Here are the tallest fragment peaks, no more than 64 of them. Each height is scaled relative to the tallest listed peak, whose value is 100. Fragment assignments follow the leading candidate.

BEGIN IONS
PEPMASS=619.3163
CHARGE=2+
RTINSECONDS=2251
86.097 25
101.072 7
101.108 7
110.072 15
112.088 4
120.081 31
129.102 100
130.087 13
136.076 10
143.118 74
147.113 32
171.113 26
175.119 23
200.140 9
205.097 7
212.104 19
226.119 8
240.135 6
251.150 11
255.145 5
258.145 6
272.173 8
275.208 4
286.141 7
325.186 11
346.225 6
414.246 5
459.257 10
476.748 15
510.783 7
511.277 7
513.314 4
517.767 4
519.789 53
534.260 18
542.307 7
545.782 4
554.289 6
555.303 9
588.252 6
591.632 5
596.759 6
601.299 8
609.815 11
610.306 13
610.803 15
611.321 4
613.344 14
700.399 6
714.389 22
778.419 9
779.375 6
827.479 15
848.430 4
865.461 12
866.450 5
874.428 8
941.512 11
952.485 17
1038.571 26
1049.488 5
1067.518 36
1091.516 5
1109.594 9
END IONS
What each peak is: 86.097: L/I immonium, 101.072: Q immonium, 101.108: K immonium, 112.088: R-NH3 immonium, 129.102: y(1)-H2O, 130.087: y(1)-NH3, 136.076: Y immonium, 143.118: a(2), 147.113: y(1), 171.113: b(2), 258.145: a(3), 286.141: b(3), 459.257: y(4), 476.748: y(8)++, 534.260: y(9)++, 610.306: prec-H2O++, 610.803: prec-NH3++, 778.419: y(6), 779.375: b(7), 848.430: y(7)-NH3, 865.461: y(7), 952.485: y(8), 1049.488: y(9)-H2O, 1067.518: y(9), 1091.516: b(10)
Call: GIDSSYRPSQK
Match confidence: 90%
Modifications: none; Monoisotopic mass: 1236.6099 Da; Error: +6.6 ppm; Matched intensity: 53%; From protein: Integrator complex subunit 12 (INTS12, Q96CB8); Protein positions: 42-52; Precursor neutral mass: 1236.618 Da; Order not fixed by the main ion series: G1-I2, Y6-R7, P8-Q10

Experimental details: Species listed for the study: Homo sapiens and Mus musculus. Digest: trypsin. Acquisition was done on Q Exactive.